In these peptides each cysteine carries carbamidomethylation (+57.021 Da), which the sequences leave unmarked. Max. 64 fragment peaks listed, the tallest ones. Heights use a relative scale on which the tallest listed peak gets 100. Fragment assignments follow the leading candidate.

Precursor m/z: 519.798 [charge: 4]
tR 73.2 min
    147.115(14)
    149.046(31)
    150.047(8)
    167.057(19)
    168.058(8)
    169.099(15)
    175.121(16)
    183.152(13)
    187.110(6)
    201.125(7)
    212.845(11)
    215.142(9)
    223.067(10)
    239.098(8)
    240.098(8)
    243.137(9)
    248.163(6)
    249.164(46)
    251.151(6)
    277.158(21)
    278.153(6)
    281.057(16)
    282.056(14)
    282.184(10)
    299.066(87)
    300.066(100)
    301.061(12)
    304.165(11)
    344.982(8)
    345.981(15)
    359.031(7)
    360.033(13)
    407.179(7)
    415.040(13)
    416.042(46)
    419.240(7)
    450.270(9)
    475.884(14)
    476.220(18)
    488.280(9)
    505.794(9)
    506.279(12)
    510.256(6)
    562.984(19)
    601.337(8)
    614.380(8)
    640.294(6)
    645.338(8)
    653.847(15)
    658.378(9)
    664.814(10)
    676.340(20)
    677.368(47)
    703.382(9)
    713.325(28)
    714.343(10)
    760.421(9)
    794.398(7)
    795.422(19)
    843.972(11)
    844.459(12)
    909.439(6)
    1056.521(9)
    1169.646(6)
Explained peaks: 175.121 y1, 304.165 y2, 677.368 y5, 1056.521 y8, 653.847 y10++, 703.382 y11++, 843.972 y14++, 562.984 y14+++, 277.158 b2, 645.338 y10-NH3++, 249.164 a2, 282.184 internal LPA
First choice: YLLPAIVHINHQPYLER (99%)
Mods: none | Molecular formula: C98H150N26O24 | Calculated mass: 2075.1316 Da | Share of listed intensity explained: 22% | Protein's organism: Homo sapiens | Observed mass: 2075.163 Da | Termini: one end was not made by the enzyme | Order not fixed by the main ion series: Y1-L2, P4-I6, H8-I9, N10-Q12, P13-L15

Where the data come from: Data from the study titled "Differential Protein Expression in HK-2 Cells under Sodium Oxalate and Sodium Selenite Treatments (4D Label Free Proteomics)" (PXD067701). Organism: Homo sapiens. The peptides come from proteins digested with trypsin. For these measurements the instrument was Q Exactive and fragmentation was done by HCD.